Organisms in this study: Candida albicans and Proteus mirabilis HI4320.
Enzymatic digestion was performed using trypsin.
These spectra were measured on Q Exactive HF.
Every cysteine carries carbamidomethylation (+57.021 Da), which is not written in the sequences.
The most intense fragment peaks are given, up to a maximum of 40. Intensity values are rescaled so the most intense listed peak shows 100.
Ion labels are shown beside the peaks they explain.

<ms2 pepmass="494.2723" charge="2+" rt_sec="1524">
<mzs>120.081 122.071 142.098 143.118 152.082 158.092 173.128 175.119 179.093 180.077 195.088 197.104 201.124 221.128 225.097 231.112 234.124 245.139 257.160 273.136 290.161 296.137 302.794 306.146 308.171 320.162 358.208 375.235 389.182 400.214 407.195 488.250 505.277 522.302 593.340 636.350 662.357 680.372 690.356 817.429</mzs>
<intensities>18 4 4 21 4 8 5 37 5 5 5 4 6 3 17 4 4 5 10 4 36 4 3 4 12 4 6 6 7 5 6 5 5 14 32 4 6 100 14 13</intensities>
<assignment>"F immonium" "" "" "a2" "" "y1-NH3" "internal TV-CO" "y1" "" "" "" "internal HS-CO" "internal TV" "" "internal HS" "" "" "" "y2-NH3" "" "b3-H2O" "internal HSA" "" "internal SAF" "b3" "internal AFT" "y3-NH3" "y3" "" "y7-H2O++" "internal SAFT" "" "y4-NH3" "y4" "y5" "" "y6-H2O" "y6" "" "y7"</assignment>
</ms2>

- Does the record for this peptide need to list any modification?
  No modifications to list.

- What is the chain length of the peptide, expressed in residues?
  The peptide is 9 residues long.

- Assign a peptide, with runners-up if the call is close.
  GLHSAFTVR, 99%

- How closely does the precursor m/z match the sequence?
  Taking 494.2722 as the calculated m/z, the error equals +0.3 ppm.

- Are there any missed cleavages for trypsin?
  There are none.

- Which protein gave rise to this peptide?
  Large ribosomal subunit protein bL19 (rplS, B4EUW7, Proteus mirabilis), residues 54 to 62.

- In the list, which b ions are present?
  b3.